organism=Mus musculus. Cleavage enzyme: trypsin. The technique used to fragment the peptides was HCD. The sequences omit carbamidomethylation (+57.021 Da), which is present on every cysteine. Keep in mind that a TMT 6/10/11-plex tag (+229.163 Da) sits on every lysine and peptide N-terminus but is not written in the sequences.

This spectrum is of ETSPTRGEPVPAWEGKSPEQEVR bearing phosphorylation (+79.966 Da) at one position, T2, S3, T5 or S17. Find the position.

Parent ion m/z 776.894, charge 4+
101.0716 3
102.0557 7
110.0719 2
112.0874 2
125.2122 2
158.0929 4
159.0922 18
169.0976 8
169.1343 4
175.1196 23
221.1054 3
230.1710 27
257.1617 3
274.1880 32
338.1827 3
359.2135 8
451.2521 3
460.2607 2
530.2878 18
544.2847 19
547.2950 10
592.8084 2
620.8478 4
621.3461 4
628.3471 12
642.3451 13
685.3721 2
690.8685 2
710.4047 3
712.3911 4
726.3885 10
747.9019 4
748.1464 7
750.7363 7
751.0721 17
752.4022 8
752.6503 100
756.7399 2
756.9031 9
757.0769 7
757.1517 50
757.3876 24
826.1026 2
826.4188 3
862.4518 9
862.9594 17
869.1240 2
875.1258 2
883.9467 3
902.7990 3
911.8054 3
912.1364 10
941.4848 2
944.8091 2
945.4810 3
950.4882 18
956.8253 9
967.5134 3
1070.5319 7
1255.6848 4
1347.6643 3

A fit to b8++ at 544.2847, b10++ at 642.3451 and b12++ at 726.3885 is obtained with S17 and not with T5. Ion evidence (b8++ at 544.2847, b10++ at 642.3451 and b12++ at 726.3885) fits S17, not S3. b8++ at 544.2847, b10++ at 642.3451 and b12++ at 726.3885 will fit S17 but will not fit T2. The modification is located at S17, i.e. ETSPTRGEPVPAWEGKS(+79.97)PEQEVR.

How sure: 99%
Matched peaks:
ion	m/z
y1	175.1196
y2	274.1880
y6	757.3876
b1	359.2135
b2	460.2607
b3	547.2950
b6++	451.2521
b8++	544.2847
b9++	592.8084
b10++	642.3451
b11++	690.8685
b12++	726.3885
b14++	883.9467
y1-NH3	158.0929
y2-NH3	257.1617
y9-H3PO4++	620.8478
y10-H3PO4++	685.3721
y13-H3PO4++	862.4518
b7-NH3	941.4848
b8-NH3	1070.5319
parent-H3PO4++++	752.4022
immonium Q	101.0716
immonium E	102.0557
immonium R-NH3	112.0874
immonium W	159.0922
cleaved tag	230.1710
y9-H3PO4++ iso1	621.3461
y13-H3PO4++ iso1	862.9594